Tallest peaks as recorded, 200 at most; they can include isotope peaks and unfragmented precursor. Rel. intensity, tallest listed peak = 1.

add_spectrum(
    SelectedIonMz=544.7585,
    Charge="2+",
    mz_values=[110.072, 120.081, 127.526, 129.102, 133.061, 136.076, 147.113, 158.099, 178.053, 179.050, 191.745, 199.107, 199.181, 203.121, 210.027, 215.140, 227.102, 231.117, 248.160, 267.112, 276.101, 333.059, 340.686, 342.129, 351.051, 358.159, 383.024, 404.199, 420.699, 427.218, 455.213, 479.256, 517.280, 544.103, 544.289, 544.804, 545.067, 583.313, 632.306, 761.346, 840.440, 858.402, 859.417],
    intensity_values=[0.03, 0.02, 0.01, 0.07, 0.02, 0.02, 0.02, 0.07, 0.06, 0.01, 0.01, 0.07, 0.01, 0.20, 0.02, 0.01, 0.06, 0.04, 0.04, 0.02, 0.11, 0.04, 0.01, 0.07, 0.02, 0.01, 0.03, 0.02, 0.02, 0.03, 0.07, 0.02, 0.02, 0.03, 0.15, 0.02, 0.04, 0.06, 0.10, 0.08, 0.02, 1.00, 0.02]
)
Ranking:
1) MVPEDIKPC[+57.0215], 99%
Modifications: carbamidomethylation on C9
Molecular formula: C46H77N11O15S2
Monoisotopic mass: 1087.5042 Da
Precursor mass error: -1.6 ppm
Matched intensity: 67%
Backbone bonds with an ion: 7 of 8
Protein: Helicase MOV-10 (MOV10, Q9HCE1)
Protein positions: 587-595
Taxon: Homo sapiens
Annotated peaks: 179.050: y1; 199.107: int PE-CO; 203.121: a2; 227.102: int PE; 231.117: b2; 276.101: y2; 342.129: int PED; 358.159: int EDI; 404.199: y3; 420.699: y7-H2O^2+; 455.213: int PEDI; 517.280: y4; 632.306: y5; 761.346: y6; 858.402: y7

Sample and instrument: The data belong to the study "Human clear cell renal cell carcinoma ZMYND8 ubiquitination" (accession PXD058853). The sample comes from Homo sapiens. Experimental condition: strain: HEK293T; material: cell lysate immunoprecipitate; genotype: overexpression of tagged ZMYND8, ubiquitin and SPOP. Proteolysis: trypsin. Acquired on LTQ Orbitrap Elite. Note that fragments of known charge are reported as if singly charged.